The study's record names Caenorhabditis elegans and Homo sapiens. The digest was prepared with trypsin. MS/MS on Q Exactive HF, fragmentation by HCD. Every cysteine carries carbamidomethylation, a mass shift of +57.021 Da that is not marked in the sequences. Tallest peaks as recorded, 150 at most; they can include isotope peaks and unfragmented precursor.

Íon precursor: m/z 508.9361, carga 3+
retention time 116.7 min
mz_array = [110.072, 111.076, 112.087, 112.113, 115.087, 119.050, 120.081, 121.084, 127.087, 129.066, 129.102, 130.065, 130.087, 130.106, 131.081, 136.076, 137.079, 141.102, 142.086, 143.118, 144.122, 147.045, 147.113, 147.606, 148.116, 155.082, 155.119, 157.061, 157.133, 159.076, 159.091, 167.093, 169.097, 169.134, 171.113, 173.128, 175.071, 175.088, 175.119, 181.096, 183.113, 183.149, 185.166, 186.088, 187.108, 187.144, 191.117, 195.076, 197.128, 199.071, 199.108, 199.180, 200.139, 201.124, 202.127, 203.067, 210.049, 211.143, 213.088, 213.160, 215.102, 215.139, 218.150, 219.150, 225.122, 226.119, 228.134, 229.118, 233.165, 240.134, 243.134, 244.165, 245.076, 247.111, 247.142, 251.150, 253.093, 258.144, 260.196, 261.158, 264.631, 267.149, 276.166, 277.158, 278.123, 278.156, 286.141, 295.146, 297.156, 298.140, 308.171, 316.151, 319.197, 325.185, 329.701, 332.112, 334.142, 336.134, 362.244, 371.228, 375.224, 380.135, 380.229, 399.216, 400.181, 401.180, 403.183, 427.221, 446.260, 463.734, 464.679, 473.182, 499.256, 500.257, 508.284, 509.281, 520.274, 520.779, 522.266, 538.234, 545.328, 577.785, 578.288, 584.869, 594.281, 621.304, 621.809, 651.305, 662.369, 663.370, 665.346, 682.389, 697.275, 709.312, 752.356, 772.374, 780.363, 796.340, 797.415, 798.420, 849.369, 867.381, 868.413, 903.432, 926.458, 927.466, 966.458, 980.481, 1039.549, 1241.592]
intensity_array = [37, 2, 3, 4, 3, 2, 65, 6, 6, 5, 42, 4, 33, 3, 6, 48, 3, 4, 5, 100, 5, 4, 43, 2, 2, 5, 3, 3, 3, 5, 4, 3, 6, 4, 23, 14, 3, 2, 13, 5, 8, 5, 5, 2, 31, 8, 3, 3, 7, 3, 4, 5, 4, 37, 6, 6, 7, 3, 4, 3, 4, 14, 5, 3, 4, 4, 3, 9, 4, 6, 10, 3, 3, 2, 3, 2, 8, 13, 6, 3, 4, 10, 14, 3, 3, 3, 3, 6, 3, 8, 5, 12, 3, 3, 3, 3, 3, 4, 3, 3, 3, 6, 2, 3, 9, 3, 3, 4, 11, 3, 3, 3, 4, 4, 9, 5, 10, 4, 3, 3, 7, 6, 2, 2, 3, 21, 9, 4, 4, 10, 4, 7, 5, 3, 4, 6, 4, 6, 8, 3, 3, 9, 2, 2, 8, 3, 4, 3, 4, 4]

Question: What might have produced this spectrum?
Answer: GIISDLEDHVAVEK
ID confidence: firm, 99%
Other possibilities: none close

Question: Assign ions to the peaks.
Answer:
143.118,a2+
147.113,y1+
129.102,y1-H2O+
110.072,Imm-H
130.087,y1-NH3+
171.113,b2+
621.304,y11++
258.144,y2-H2O+
316.151,int. ISD
446.260,y4+
520.274,y9++
621.809,y11++ isotope
926.458,y8+
298.140,int. ISD-H2O
797.415,y7+
545.328,y5+
682.389,y6+
577.785,y10++
144.122,a2+ isotope
308.171,int. HVA
520.779,y9++ isotope
1241.592,y11+
1039.549,y9+
375.224,y3+
927.466,y8+ isotope
130.106,y1-H2O+ isotope
463.734,y8++
798.420,y7+ isotope
371.228,b4+
111.076,Imm-H isotope
148.116,y1+ isotope
578.288,y10++ isotope

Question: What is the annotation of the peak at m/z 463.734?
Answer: m/z 463.734, ion y8++, the last 8 residues (EDHVAVEK), charge 2+.

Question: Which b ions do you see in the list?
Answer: b2 and b4.

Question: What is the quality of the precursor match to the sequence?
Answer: theoretical_mz=508.9350; error=+2.2 ppm.

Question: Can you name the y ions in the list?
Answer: y1, y3, y4, y5, y6, y7, y8, y9, y10 and y11.